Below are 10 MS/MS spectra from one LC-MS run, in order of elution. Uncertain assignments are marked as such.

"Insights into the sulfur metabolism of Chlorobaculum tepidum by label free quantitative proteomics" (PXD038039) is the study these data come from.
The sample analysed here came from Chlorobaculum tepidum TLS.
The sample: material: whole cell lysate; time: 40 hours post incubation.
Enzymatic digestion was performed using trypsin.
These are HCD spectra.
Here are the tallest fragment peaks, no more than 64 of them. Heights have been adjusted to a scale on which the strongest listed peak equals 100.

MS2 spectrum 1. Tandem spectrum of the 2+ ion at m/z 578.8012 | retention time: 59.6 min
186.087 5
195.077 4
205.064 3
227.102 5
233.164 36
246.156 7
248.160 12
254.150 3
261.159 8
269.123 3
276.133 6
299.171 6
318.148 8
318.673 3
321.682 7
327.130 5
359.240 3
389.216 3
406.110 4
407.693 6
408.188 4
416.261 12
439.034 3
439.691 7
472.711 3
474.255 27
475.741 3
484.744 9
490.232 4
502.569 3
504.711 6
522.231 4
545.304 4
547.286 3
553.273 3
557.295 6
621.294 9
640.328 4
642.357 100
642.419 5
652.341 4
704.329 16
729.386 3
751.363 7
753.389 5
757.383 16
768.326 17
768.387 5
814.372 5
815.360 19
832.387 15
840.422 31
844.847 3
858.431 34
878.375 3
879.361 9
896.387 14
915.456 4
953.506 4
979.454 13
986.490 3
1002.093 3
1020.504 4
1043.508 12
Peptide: LGQTDPEGIAR (99%)
Molecular formula: C48H81N15O18
Protein match: CBS domain protein (CT0541, Q8KEZ1)
Species: Chlorobaculum tepidum
Observed mass: 1155.588 Da
Stretches of unproven order: A10-R11
Identified fragments: 186.087: int. GQ, 227.102: int. PE, 246.156: y2, 299.171: b3, 321.682: y6 2+, 359.240: y3, 416.261: y4, 484.744: y9-H2O 2+, 545.304: y5, 642.357: y6, 757.383: y7, 840.422: y8-H2O, 858.431: y8, 986.490: y9, 1043.508: y10
Likely interfering peptide: IFQM(+15.99)M(+15.99)PETK/2 at m/z 578.77, with 248.160: y2, 261.159: b2, 389.216: b3, 474.255: y4, 621.294: y5, 768.326: y6, 896.387: y7

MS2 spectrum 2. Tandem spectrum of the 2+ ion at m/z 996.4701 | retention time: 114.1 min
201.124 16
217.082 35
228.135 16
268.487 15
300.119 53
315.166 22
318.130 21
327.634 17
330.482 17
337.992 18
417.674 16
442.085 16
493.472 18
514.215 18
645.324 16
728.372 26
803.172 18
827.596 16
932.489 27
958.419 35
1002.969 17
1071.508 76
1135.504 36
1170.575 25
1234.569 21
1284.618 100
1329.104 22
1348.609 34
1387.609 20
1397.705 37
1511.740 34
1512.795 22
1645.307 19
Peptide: SETVNINVLDDAM(+15.99)EAQAR (90%)
Molecular formula: C80H134N24O33S
Protein match: Agmatine deiminase (CT1508, Q8KCB6)
Species: Chlorobaculum tepidum
Observed mass: 1990.926 Da
Stretches of unproven order: S1-E2, V4-I6, L9-R18
Identified fragments: 217.082: b2, 300.119: b3-H2O, 315.166: int. TVN, 318.130: b3, 514.215: b5-NH3, 728.372: y7-CH4SO, 958.419: y9-CH4SO, 1071.508: y10-CH4SO, 1135.504: y10, 1170.575: y11-CH4SO, 1234.569: y11, 1284.618: y12-CH4SO, 1348.609: y12, 1397.705: y13-CH4SO, 1511.740: y14-CH4SO

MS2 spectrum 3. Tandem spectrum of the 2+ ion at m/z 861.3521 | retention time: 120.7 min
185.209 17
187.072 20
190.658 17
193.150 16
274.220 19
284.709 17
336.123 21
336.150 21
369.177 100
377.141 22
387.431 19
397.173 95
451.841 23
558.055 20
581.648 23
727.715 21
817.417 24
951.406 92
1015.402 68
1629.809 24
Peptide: (-17.03)-QGDLYFPGSSDYM(+15.99)DK (60%)
Observed mass: 1720.690 Da
Identified fragments: 369.177: a4, 397.173: b4, 951.406: y9-CH4SO, 1015.402: y9

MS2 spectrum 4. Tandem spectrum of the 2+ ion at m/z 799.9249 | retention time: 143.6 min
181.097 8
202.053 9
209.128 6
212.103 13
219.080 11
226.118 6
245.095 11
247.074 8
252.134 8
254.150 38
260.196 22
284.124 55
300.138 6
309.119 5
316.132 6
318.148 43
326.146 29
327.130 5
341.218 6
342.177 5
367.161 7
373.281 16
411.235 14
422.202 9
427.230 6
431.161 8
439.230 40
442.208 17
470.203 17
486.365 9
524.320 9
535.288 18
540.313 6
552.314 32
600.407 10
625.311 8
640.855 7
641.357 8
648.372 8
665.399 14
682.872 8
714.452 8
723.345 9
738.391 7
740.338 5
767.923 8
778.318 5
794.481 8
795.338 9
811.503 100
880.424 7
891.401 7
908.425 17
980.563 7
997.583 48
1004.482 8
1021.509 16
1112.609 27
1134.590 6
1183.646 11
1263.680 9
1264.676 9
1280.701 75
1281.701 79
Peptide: VAM(+15.99)PADWPNNLLIK as its M+1 isotope (90%)
Molecular formula: C73H116N18O20S
Observed mass: 1597.835 Da (M+1 peak)
Stretches of unproven order: V1-M3, I13-K14
Identified fragments: 254.150: b3-CH4SO, 260.196: y2, 284.124: int. PAD, 300.138: b3-H2O, 316.132: int. AM(+15.99)P, 318.148: b3, 326.146: int. PNN, 341.218: int. NLL, 342.177: int. NNL, 373.281: y3, 431.161: int. M(+15.99)PAD, 439.230: int. PNNL, 470.203: int. PADW, 486.365: y4, 552.314: int. PNNLL, 600.407: y5, 640.855: y11 2+, 641.357: y11 2+ M+1, 665.399: int. PNNLLI, 714.452: y6, 723.345: b7-CH4SO, 794.481: y7-NH3, 811.503: y7, 980.563: y8-NH3, 997.583: y8, 1112.609: y9, 1183.646: y10, 1263.680: y11-NH3, 1264.676: y11-NH3 M+1, 1280.701: y11, 1281.701: y11 M+1

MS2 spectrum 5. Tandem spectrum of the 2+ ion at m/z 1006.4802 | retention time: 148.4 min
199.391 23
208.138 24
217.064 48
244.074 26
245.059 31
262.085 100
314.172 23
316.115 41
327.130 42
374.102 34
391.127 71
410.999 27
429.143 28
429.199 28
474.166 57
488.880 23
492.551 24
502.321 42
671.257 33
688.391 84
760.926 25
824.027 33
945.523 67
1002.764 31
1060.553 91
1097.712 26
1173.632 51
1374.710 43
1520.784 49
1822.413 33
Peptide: M(+15.99)NETFAELDGTVGEELLK (90%)
Molecular formula: C86H138N20O33S
Protein match: Phosphoribosylformylglycinamidine cyclo-ligase (purM, Q8KG74)
Species: Chlorobaculum tepidum
Observed mass: 2010.946 Da
Stretches of unproven order: M1-N2, F5-E7, G10-V12, G13-E14, E15-K18
Identified fragments: 244.074: b2-H2O, 245.059: b2-NH3, 262.085: b2, 314.172: int. AEL, 316.115: int. GEE, 327.130: b3-CH4SO, 374.102: b3-NH3, 391.127: b3, 429.199: int. AELD, 474.166: b4-H2O, 502.321: y4, 688.391: y6, 945.523: y9, 1060.553: y10, 1173.632: y11, 1520.784: y14

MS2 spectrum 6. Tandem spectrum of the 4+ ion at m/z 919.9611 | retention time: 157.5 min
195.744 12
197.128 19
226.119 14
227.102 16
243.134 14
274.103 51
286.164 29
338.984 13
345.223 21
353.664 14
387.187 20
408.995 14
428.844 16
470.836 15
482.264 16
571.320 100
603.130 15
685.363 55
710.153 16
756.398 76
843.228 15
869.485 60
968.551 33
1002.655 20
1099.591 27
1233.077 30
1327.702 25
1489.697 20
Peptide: SGELLM(+15.99)SNKPTDNANELYIDKDIMVLANPEIGR (90%)
Molecular formula: C157H258N42O55S2
Protein match: Sodium:solute symporter family protein (CT1806, Q8KBI1)
Species: Chlorobaculum tepidum
Observed mass: 3675.815 Da
Stretches of unproven order: S1-E3, L5-K21, P29-E30, I31-R33
Identified fragments: 227.102: int. PE, 243.134: int. EL, 274.103: b3, 286.164: y5 2+, 345.223: y3, 387.187: b4, 482.264: b5-H2O, 571.320: y5, 685.363: y6, 756.398: y7, 869.485: y8, 968.551: y9, 1099.591: y10, 1233.077: b22 2+, 1327.702: y12

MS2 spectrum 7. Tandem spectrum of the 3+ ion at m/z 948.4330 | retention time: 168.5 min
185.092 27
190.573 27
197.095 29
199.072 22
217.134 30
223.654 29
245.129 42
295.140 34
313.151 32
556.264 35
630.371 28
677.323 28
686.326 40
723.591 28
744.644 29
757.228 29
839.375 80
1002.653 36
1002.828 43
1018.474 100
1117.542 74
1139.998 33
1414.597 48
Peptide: NTVSHFFNAVPSQPTDDFPADMMFK (90%)
Molecular formula: C128H183N31O39S2
Protein match: Protoporphyrinogen oxidase, putative (CT1898, Q8KB91)
Species: Chlorobaculum tepidum
Observed mass: 2842.277 Da
Stretches of unproven order: N1-F6, F7-A9, P11-Q13, P14-F18, P19-D21, M22-K25
Identified fragments: 185.092: int. PS, 199.072: b2-NH3, 217.134: int. FP-CO, 245.129: int. FP, 295.140: int. PSQ-H2O, 313.151: int. PSQ, 556.264: y4, 686.326: b6, 839.375: y7, 1018.474: b9, 1117.542: b10, 1414.597: y12

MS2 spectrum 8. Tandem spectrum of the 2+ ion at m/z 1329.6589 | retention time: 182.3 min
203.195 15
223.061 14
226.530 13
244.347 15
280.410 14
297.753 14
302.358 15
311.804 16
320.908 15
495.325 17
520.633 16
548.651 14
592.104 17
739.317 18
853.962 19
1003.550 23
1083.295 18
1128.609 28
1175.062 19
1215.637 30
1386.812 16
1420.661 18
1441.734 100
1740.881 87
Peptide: LQNEGYNVGELPESPEALLAMLDR (60%)
Observed mass: 2657.303 Da
Identified fragments: 1128.609: y10, 1215.637: y11, 1441.734: y13, 1740.881: y16

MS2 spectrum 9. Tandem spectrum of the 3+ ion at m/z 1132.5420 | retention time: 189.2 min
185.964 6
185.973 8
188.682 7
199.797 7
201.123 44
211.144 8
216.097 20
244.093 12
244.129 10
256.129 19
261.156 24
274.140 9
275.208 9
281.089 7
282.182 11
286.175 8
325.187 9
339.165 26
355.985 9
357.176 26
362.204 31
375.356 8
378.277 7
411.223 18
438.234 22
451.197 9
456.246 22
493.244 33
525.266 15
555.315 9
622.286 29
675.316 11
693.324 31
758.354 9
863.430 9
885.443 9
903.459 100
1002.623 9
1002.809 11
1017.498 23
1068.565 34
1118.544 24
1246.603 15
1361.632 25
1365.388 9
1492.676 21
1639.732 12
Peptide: TVSSVVSSFFATSQLSQFMDQTNPLAEMTNK (90%)
Molecular formula: C147H231N37O51S2
Protein match: DNA-directed RNA polymerase subunit beta (rpoB, Q8KG15)
Species: Chlorobaculum tepidum
Observed mass: 3394.604 Da
Stretches of unproven order: T1-V2, S3-Q17, P24-L25, N30-K31
Identified fragments: 201.123: b2, 211.144: int. PL, 216.097: int. SQ, 244.093: int. DQ, 244.129: y2-NH3, 256.129: int. VSS-H2O, 261.156: y2, 274.140: int. VSS, 282.182: int. PLA, 286.175: int. SVV, 325.187: int. NPL, 357.176: b4-H2O, 362.204: y3, 411.223: int. PLAE, 456.246: b5-H2O, 493.244: y4, 555.315: b6-H2O, 622.286: y5, 675.316: y6-H2O, 693.324: y6, 885.443: y8-H2O, 903.459: y8, 1017.498: y9, 1118.544: y10, 1246.603: y11, 1361.632: y12, 1492.676: y13, 1639.732: y14

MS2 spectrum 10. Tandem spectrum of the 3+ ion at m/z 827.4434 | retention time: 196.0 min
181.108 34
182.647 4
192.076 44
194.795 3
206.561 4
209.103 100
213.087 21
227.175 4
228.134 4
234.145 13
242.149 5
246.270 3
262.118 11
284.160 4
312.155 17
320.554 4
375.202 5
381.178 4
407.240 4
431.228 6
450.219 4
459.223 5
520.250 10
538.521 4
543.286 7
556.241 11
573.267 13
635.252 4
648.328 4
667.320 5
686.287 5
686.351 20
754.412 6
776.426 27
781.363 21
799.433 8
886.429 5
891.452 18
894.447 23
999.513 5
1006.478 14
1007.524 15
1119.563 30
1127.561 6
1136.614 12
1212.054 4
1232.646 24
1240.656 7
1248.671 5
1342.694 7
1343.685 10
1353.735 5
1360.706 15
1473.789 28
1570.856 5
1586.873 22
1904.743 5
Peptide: AHPDVFNILLQILDDGRLTDSK (99%)
Molecular formula: C110H178N30O35
Protein match: Probable chaperone protein ClpB 1 (clpB1, Q8KG79)
Species: Chlorobaculum tepidum
Observed mass: 2479.308 Da
Stretches of unproven order: A1-H2, P3-V5, G16-L18, T19-D20, S21-K22
Identified fragments: 181.108: a2, 209.103: b2, 213.087: int. PD, 227.175: int. IL, 228.134: int. NI, 234.145: y2, 242.149: int. LQ, 262.118: int. FN, 312.155: int. PDV, 375.202: int. FNI, 450.219: y4, 459.223: int. PDVF, 520.250: b5, 573.267: int. PDVFN, 667.320: b6, 686.351: int. PDVFNI, 776.426: y7, 781.363: b7, 891.452: y8, 894.447: b8, 1006.478: y9, 1007.524: b9, 1119.563: y10, 1136.614: y20 2+, 1232.646: y11, 1240.656: precursor 2+, 1248.671: b11, 1342.694: y12-H2O, 1343.685: y12-NH3, 1360.706: y12, 1473.789: y13, 1586.873: y14